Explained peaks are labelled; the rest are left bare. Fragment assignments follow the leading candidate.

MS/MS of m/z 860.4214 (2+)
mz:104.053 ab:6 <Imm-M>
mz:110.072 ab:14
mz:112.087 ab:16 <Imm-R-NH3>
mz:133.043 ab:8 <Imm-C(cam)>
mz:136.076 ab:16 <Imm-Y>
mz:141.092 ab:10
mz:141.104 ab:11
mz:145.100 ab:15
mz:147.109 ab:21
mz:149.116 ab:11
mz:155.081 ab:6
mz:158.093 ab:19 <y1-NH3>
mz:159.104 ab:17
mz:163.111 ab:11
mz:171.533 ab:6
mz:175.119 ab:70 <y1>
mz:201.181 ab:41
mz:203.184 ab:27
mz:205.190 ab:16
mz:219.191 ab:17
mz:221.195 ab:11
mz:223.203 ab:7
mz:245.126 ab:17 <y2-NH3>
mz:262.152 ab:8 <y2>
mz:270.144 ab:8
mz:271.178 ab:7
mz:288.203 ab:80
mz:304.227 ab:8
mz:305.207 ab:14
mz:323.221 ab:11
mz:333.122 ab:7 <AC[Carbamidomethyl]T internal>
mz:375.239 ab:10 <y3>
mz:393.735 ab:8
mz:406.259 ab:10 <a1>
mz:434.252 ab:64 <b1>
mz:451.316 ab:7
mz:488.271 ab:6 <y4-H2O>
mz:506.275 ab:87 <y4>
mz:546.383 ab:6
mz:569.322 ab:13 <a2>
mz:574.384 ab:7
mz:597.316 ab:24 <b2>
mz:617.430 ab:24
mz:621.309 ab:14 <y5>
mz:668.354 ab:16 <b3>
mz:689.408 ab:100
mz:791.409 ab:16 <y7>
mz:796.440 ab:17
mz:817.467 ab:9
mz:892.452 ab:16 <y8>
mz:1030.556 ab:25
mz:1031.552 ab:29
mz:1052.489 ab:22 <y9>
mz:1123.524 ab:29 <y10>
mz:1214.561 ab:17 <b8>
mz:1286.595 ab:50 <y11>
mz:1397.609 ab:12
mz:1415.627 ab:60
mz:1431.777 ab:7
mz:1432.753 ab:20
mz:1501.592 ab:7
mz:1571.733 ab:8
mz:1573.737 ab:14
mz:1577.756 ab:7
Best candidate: [iTRAQ8plex]-EYAC[Carbamidomethyl]TAVDMISR, probability 0.99
Molecular formula: C65[13C]7H118N19[15N]O24S2 | Calculated monoisotopic mass: 1718.8274 Da | Precursor mass error: +0.5 ppm | Intensity explained: 43% | Measured neutral mass: 1718.828 Da | Residues the ladder does not order: A6-V7

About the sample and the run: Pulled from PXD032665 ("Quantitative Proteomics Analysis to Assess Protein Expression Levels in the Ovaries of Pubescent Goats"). Organism of origin: Capra hircus. Sample conditions: strain: Anhui white goat; material: ovary; itraq mix: prepubertal and pubertal ovaries. Digested with trypsin. Spectra were acquired on Q Exactive HF.